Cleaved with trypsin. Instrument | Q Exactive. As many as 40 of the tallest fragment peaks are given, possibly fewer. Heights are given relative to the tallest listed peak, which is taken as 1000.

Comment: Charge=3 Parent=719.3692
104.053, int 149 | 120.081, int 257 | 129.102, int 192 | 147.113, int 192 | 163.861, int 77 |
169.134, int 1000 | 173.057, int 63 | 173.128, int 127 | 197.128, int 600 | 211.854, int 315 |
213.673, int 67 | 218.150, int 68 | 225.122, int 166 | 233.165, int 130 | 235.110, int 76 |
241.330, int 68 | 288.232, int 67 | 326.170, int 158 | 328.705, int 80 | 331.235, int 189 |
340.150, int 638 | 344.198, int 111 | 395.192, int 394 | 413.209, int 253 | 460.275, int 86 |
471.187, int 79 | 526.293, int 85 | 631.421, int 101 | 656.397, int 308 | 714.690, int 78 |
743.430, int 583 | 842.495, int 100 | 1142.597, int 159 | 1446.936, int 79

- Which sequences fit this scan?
  [-17.0265]-QLDMPVFSLGDQVSPVEIAK
Chance of being right: 99%

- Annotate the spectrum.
  - immonium M, 104.053
- immonium F, 120.081
- y1-H2O, 129.102
- y1, 147.113
- internal-GD, 173.057
- a2, 197.128
- y2, 218.150
- b2, 225.122
- internal-FS, 235.110
- internal-PVE, 326.170
- y6²⁺, 328.705
- y3, 331.235
- b3, 340.150
- internal-PVF, 344.198
- y4, 460.275
- b4, 471.187
- y6, 656.397
- y7, 743.430
- y8, 842.495
- y11, 1142.597